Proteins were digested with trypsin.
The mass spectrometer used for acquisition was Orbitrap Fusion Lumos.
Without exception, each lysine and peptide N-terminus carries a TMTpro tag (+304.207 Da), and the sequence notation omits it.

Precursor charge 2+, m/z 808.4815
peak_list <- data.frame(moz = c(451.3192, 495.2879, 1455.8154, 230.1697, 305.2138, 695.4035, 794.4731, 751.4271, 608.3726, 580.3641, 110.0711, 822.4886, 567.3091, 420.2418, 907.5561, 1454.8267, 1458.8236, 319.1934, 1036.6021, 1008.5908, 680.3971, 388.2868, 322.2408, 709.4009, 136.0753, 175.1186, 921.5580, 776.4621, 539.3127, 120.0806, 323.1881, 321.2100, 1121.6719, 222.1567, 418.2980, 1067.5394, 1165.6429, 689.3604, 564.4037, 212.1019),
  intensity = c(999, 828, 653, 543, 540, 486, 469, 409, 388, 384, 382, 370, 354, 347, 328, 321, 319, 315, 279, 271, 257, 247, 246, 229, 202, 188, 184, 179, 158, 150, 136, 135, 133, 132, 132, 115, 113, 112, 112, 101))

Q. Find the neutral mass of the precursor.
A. With 1.00728 as the proton mass, (m/z − 1.00728) × 2 = 1614.948 Da.

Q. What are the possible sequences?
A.
1. W[+3.9949]LSVLEEK [90%]

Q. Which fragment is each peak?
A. 305.2138 [cleaved tag] | 451.3192 [y1] | 495.2879 [b1] | 580.3641 [y2] | 608.3726 [b2] | 695.4035 [b3] | 709.4009 [y3] | 776.4621 [b4-H2O] | 794.4731 [b4] | 822.4886 [y4] | 907.5561 [b5] | 921.5580 [y5] | 1008.5908 [y6] | 1036.6021 [b6] | 1121.6719 [y7] | 1165.6429 [b7]

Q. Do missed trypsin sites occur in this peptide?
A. Count: 0.

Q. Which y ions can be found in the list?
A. y1, y2, y3, y4, y5, y6 and y7.

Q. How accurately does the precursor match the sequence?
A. The theoretical m/z is 808.4812, which gives an error of +0.4 ppm.